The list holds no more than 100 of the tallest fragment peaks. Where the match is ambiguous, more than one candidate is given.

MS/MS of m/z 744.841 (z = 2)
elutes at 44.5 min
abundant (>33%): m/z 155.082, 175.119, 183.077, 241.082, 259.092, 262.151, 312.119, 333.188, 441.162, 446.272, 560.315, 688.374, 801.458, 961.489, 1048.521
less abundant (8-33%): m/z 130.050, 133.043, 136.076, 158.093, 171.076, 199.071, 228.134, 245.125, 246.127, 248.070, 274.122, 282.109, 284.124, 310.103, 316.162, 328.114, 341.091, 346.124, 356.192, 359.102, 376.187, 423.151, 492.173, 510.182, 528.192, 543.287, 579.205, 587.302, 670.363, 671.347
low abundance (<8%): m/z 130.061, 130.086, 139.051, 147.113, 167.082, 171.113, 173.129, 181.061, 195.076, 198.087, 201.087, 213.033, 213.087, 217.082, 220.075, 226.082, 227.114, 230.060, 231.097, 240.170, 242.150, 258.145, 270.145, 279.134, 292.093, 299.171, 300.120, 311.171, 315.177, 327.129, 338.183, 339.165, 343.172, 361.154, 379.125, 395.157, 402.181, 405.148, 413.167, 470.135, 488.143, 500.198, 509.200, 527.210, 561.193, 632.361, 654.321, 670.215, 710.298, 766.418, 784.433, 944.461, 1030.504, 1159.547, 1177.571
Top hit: [-17.0265]-QAEESC[+57.0215]LQNLASR
Match confidence: almost certain
Modified residues: cyclisation to pyroglutamate on the N-terminus and carbamidomethylation on C6
Explained intensity: 81%
Backbone bonds with an ion: 11 of 12
Protein: Apolipoprotein A-II (APOA2, P83704)
Organism: Equus caballus
Observed mass: 1487.667 Da
Residues the ladder does not order: Q1-A2
Peak annotations:
133.043,immonium C(cam)
155.082,a2
158.093,y1-NH3
175.119,y1
183.077,b2
199.071,int(ES-H2O)
201.087,int(AE)
217.082,int(ES)
220.075,int(SC[+57.0215]-CO)
228.134,int(NL)
230.060,int(SC[+57.0215]-H2O)
231.097,int(EE-CO)
241.082,int(EE-H2O)
242.150,int(LQ)
245.125,y2-NH3
246.127,int(C[+57.0215]L-CO)
248.070,int(SC[+57.0215])
259.092,int(EE)
262.151,y2
274.122,int(C[+57.0215]L)
284.124,a3
299.171,int(NLA)
312.119,b3
315.177,y3-H2O
316.162,y3-NH3
328.114,int(EES-H2O)
333.188,y3
346.124,int(EES)
356.192,int(LQN)
361.154,int(SC[+57.0215]L)
402.181,int(C[+57.0215]LQ)
413.167,a4
423.151,b4-H2O
441.162,b4
446.272,y4
500.198,a5
510.182,b5-H2O
528.192,b5
543.287,y5-NH3
560.315,y5
670.215,b6-H2O
670.363,y6-H2O
671.347,y6-NH3
688.374,y6
784.433,y7-NH3
801.458,y7
944.461,y8-NH3
961.489,y8
1030.504,y9-H2O
1048.521,y9
1159.547,y10-H2O
1177.571,y10

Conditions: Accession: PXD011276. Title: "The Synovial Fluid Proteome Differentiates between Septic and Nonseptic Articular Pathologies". Organism(s): Equus caballus. Experimental condition: material: synovial fluid; health: osteoarthritis; extract: ProteoMiner low-abundance protein enrichment, on-bead tryptic digest. The enzyme used for digestion was trypsin. Instrument of acquisition: Q Exactive.